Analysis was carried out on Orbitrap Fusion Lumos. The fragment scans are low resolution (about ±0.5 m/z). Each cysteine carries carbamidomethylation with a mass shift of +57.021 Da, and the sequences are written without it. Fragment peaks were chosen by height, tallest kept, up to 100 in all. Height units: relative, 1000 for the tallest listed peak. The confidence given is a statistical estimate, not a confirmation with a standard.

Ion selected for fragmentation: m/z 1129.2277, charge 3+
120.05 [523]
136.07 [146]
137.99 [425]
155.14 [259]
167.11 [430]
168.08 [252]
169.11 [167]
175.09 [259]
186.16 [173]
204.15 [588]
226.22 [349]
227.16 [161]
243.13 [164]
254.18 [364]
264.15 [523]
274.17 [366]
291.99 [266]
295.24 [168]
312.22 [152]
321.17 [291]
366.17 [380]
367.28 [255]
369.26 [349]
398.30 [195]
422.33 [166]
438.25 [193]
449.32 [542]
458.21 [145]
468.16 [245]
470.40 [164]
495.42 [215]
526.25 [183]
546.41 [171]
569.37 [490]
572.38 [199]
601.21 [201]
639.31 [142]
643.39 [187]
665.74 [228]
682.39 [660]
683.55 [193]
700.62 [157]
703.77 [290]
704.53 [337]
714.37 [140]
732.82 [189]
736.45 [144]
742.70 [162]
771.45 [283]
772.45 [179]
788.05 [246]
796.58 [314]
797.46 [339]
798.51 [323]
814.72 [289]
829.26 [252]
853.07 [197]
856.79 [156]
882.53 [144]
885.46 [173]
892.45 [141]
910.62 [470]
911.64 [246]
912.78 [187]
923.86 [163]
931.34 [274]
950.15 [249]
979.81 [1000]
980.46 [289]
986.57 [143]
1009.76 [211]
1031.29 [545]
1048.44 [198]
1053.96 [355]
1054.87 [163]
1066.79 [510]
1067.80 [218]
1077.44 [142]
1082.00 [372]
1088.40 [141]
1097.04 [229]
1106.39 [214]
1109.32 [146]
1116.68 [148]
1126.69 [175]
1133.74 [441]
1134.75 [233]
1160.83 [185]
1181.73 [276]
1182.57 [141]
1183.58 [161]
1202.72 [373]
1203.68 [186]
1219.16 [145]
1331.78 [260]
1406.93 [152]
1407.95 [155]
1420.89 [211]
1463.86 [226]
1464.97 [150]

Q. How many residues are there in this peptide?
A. It contains 35 residues.

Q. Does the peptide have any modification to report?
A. Yes, the following: phosphorylation on S3.

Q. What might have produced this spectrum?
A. AGS(ph)PPGPPGAGGQLGFPGVLQGPQDGVIDLTVGHR, probability 99%

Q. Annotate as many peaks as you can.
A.
m/z 120.05: imm F
m/z 175.09: y1
m/z 295.24: b4-H3PO4 or y2-NH3
m/z 312.22: y2
m/z 369.26: y3
m/z 449.32: b6-H3PO4
m/z 468.16: y4
m/z 546.41: b7-H3PO4
m/z 569.37: y5
m/z 643.39: b8-H3PO4
m/z 682.39: y6
m/z 683.55: y6 M+1
m/z 714.37: b17-H3PO4++
m/z 771.45: b10-H3PO4
m/z 772.45: b10-H3PO4 M+1
m/z 796.58: y15++
m/z 797.46: y7
m/z 853.07: y16++
m/z 885.46: b12-H3PO4
m/z 892.45: y8-H2O
m/z 910.62: y8
m/z 911.64: y8 M+1
m/z 931.34: y18++
m/z 979.81: y19++
m/z 1009.76: y9
m/z 1031.29: y32+++
m/z 1053.96: b24-H3PO4++ or y33-H3PO4+++
m/z 1066.79: y10
m/z 1067.80: y10 M+1
m/z 1082.00: y21++
m/z 1097.04: prec-H3PO4+++
m/z 1126.69: b14-H3PO4
m/z 1160.83: b25++
m/z 1181.73: y11
m/z 1182.57: y11 M+1
m/z 1183.58: b15-H3PO4
m/z 1406.93: y13
m/z 1407.95: y13 M+1
m/z 1463.86: y14
m/z 1464.97: y14 M+1